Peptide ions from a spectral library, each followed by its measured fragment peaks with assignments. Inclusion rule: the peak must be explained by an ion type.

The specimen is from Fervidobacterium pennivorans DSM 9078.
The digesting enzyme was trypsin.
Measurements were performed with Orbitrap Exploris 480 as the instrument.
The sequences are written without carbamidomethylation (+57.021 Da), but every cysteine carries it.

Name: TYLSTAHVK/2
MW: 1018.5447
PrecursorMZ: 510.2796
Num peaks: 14
129.102 24 y1-H2O
130.086 2 y1-NH3
136.076 20 Imm-Y
147.113 6 y1
201.123 3 internal LS
209.103 3 internal AH
237.123 100 a2
246.182 2 y2
265.118 23 b2
383.239 7 y3
397.184 7 internal STAH
555.324 4 y5
642.357 27 y6
755.442 36 y7
Conf.: secure, 99%

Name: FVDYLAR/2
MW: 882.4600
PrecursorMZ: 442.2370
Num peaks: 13
120.081 100 Imm-F
136.076 11 Imm-Y
158.092 2 y1-NH3
175.119 12 y1
219.149 15 a2
229.127 2 y2-NH3
246.157 2 y2
247.144 3 b2
279.097 2 internal DY
522.304 7 y4
620.307 4 b5-H2O
637.330 17 y5
736.404 5 y6
Conf.: probable, 95%